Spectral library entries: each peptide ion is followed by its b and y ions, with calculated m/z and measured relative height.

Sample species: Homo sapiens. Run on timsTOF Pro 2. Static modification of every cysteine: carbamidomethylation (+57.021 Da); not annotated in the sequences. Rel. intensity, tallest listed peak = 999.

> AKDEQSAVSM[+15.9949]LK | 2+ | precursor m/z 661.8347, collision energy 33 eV
407.232;661 "y3",
444.209;198 "b4",
494.264;999 "y4",
572.267;610 "b5",
593.333;316 "y5",
659.299;338 "b6",
664.370;154 "y6",
730.337;470 "b7",
751.402;426 "y7",
829.405;389 "b8",
879.460;404 "y8",
916.437;316 "b9",
1008.503;566 "y9",
1063.472;73 "b10",
1123.530;235 "y10",
1176.557;169 "b11"

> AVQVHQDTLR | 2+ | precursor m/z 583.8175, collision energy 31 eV
288.203;103 "y2",
299.171;134 "b3",
389.251;297 "y3",
398.240;137 "b4",
504.278;134 "y4",
535.299;154 "b5",
632.336;999 "y5",
663.357;151 "b6",
769.395;305 "y6",
778.384;151 "b7",
868.464;688 "y7",
879.432;80 "b8",
996.522;154 "y8"

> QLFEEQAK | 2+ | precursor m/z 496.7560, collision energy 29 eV
218.150;127 "y2",
346.208;116 "y3",
389.218;57 "b3",
475.251;462 "y4",
518.261;133 "b4",
604.294;464 "y5",
647.304;114 "b5",
751.362;999 "y6",
846.399;61 "b7",
864.446;174 "y7"

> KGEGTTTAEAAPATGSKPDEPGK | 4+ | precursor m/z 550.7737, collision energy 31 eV
204.134;33 "y2",
273.132;30 "y5^2",
301.187;167 "y3",
315.166;10 "b3",
321.658;41 "y6^2",
338.169;48 "b7^2",
372.188;63 "b4",
373.688;25 "b8^2",
385.706;32 "y7^2",
429.222;48 "y8^2",
430.230;98 "y4",
438.209;70 "b9^2",
457.733;65 "y9^2",
473.235;80 "b5",
473.727;104 "b10^2",
508.256;154 "y10^2",
509.246;34 "b11^2",
543.775;192 "y11^2",
545.257;31 "y5",
574.283;124 "b6",
592.301;999 "y12^2",
593.291;58 "b13^2",
627.820;250 "y13^2",
642.309;302 "y6",
663.338;338 "y14^2",
675.331;279 "b7",
727.860;124 "y15^2",
746.368;430 "b8",
763.378;73 "y16^2",
770.404;79 "y7",
813.902;48 "y17^2",
857.436;46 "y8",
864.426;23 "y18^2",
875.411;295 "b9",
914.458;141 "y9",
946.448;194 "b10",
950.450;27 "b20^2",
1015.505;140 "y10",
1017.485;94 "b11",
1027.487;18 "b22^2",
1086.543;87 "y11",
1183.595;92 "y12",
1185.575;49 "b13",
1254.632;36 "y13"

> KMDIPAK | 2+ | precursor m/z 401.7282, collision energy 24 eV
218.150;353 "y2",
260.143;450 "b2",
315.203;930 "y3",
375.170;450 "b3",
428.287;612 "y4",
488.254;563 "b4",
543.314;323 "y5",
585.307;358 "b5",
656.344;725 "b6",
674.354;999 "y6"